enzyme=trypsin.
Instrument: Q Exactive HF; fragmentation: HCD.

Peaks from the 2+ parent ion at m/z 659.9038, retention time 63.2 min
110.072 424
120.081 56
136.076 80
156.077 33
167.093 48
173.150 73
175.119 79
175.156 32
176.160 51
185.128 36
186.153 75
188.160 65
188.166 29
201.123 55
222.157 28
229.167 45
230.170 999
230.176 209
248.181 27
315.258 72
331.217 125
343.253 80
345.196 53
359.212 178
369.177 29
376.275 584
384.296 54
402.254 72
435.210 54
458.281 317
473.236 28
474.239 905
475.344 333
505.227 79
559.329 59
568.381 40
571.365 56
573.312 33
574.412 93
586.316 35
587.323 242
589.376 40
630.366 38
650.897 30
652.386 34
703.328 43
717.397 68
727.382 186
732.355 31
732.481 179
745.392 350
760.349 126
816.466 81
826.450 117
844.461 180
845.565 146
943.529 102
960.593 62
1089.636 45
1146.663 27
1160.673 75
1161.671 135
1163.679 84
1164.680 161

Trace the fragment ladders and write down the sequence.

At charge 2+, a precursor m/z of 659.9038 gives a neutral mass of 1317.793 Da.

Series: y; read from: C-terminus; start: water plus a proton (19.018):
y1 376.275: +357.257 = K(+229.16)
y2 475.344: +99.069 = V
y3 574.412: +99.068 = V
y5 732.481: +158.069 = a gap that fits A + S, or G + T (order open)
y6 845.565: +113.084 = L/I
y7 960.593: +115.028 = D
From the final y ion to the whole peptide (MH+): 358.21 = E with the terminal +229.16

b series from the N-terminal end, starting value H+ (1.007):
b1 359.212: +358.205 = E with the terminal +229.16
b2 474.239: +115.027 = D
b3 587.323: +113.084 = L/I
b5 745.392: +158.069 = a gap that fits A + S, or G + T (order open)
b6 844.461: +99.069 = V
b7 943.529: +99.068 = V
The whole peptide (MH+ - H2O) lies 357.26 above the last b ion, matching K(+229.16)

What the steps support is (+229.16)-EDL[158.069]VVK(+229.16); they leave the rest open. Leu and Ile weigh the same, so both are written L.

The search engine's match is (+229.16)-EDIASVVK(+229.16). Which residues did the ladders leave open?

The gap of 158.069 is AS, calculated 158.069.
Its calculated mass is 1317.791 Da, and the precursor gives 1317.793.

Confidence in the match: confident
Identified fragments:
230.17 intact tag
474.24 b2
376.28 y1
745.39 b5
475.34 y2
587.32 b3
727.38 b5-H2O
844.46 b6
732.48 y5
359.21 b1
845.57 y6
331.22 a1
826.45 b6-H2O
943.53 b7
574.41 y3
816.47 a6
717.40 a5
960.59 y7
559.33 a3
185.13 int. IA
650.90 precursor-H2O++